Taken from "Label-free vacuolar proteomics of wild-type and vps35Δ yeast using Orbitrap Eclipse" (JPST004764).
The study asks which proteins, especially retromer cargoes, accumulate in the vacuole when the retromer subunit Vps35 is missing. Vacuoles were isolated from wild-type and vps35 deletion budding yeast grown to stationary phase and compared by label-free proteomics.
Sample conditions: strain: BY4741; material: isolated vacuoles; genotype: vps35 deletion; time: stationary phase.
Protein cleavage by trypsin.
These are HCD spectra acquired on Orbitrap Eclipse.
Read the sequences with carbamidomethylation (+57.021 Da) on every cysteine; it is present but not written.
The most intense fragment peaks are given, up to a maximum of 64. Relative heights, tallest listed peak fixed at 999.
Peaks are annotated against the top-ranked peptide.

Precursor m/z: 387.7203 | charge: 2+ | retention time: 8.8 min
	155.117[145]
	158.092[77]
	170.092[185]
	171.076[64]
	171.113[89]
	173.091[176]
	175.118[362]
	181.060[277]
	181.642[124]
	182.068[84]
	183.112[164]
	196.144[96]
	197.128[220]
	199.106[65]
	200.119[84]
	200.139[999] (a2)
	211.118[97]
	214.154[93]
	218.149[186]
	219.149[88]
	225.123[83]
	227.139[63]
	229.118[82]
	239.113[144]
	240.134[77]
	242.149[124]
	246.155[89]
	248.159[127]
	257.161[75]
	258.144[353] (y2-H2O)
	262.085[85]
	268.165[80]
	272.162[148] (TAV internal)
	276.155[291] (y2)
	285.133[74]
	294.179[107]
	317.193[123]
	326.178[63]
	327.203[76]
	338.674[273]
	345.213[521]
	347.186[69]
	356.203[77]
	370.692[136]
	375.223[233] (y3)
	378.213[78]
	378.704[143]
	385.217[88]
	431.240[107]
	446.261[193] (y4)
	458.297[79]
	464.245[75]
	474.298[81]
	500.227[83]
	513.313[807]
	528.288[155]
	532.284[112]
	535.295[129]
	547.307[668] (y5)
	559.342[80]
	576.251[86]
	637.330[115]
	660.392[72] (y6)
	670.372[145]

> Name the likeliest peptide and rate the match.
NITAVEK
Probability correct: 98%